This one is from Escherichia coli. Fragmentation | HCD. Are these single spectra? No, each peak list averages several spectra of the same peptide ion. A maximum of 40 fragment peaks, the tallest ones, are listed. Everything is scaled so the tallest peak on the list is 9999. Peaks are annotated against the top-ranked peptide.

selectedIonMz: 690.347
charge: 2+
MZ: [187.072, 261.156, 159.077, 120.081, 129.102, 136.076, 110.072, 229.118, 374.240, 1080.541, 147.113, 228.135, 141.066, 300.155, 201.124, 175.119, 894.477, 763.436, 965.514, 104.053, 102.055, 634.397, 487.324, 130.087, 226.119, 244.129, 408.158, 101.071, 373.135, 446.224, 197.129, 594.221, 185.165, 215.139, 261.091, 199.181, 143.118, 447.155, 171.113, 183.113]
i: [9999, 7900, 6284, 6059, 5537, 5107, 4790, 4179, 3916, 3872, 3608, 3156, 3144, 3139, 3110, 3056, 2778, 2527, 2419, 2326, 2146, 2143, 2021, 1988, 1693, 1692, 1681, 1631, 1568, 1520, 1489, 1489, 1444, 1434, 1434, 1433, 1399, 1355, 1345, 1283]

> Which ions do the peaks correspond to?
147.113 -> y1, 261.156 -> y2, 374.240 -> y3, 487.324 -> y4, 634.397 -> y5, 763.436 -> y6, 894.477 -> y7, 965.514 -> y8, 1080.541 -> y9, 187.072 -> b2, 300.155 -> b3, 129.102 -> y1-H2O, 130.087 -> y1-NH3, 244.129 -> y2-NH3, 159.077 -> a2, 201.124 -> internal-ID-CO, 228.135 -> internal-IN, 229.118 -> internal-ID, 261.091 -> internal-ME, 408.158 -> internal-MEF, 447.155 -> internal-DAME, 102.055 -> immonium E, 104.053 -> immonium M, 120.081 -> immonium F

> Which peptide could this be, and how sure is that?
1. GEIDAMEFLINK | 99%

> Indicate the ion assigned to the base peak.
The m/z 187.072 peak is b2, meaning the first 2 residues (GE), charge 1+.

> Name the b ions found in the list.
b2 and b3.

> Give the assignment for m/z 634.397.
The signal at m/z 634.397 corresponds to y5, namely the last 5 residues (FLINK), charge 1+.

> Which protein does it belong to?
Transcription termination factor Rho (rho, P0AG30), residues 391 to 402.